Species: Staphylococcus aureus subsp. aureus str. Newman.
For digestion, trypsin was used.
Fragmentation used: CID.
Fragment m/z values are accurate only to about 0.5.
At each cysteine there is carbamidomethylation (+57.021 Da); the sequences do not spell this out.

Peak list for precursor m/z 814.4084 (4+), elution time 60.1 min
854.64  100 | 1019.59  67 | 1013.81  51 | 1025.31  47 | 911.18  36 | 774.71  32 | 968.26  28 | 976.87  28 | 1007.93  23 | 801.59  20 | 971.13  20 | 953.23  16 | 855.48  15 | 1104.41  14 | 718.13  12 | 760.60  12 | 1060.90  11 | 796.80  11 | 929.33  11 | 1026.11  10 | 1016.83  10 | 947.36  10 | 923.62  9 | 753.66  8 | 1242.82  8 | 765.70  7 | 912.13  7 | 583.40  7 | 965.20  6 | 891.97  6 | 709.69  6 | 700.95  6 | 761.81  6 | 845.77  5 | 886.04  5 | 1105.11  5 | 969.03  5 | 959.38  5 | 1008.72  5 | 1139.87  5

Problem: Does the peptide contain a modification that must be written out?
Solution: Yes. Mods: a heavy SILAC label on K7, a heavy SILAC label on K29 and a heavy SILAC label on K30.

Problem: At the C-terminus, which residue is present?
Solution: Lysine, i.e. K.

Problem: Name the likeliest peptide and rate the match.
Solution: AQQAAIK[Label:13C(6)15N(2)]EEASANNLSDTSQEAQEIQEAK[Label:13C(6)15N(2)]K[Label:13C(6)15N(2)] - 0.99

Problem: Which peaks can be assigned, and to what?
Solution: 854.64 y15^2 | 1019.59 y28^3 | 1025.31 y18^2 | 911.18 y16^2 | 774.71 b15^2 | 968.26 y17^2 | 976.87 y27^3 | 1104.41 y20^2 | 718.13 b14^2 | 1060.90 y19^2 or y9 | 929.33 y25^3 | 753.66 y13^2 | 583.40 b6 | 1139.87 y21^2

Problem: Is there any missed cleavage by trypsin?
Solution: None were missed.